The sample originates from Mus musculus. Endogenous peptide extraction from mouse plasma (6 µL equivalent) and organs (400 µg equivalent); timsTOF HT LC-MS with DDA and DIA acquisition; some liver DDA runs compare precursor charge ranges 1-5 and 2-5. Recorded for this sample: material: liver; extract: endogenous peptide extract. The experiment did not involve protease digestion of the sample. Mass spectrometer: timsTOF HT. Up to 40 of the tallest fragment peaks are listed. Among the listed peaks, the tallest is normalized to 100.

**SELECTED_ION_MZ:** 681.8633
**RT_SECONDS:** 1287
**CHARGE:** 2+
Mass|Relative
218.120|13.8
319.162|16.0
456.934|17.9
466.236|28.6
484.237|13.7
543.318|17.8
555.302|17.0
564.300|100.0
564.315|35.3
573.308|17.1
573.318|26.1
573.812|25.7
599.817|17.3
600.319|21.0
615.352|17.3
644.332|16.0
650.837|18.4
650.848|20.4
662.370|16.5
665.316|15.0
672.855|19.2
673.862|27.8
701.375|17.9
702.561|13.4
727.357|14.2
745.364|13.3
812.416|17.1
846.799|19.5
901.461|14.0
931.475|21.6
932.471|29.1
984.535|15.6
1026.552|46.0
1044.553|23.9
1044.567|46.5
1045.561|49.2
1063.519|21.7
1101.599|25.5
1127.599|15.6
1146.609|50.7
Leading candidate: SVIDKASETLTAQ
Confidence: 0.99
Modified residues: none
Protein match: Apolipoprotein A-I (Apoa1, Q00623)
Position in protein: 252-264
Taxon: Mus musculus
Peaks accounted for: 564.300 = b(11)-H2O++, 1026.552 = b(10)-H2O+, 466.236 = b(9)++, 1044.553 = b(10)+, 1063.519 = y(10)+, 931.475 = b(9)+, 600.319 = b(12)-NH3++, 672.855 = prec-H2O++, 701.375 = b(7)+, 543.318 = b(5)+, 599.817 = b(12)-H2O++, 573.308 = b(11)++, 812.416 = b(8)-H2O+, 319.162 = y(3)+, 644.332 = y(6)-H2O+, 1127.599 = b(11)-H2O+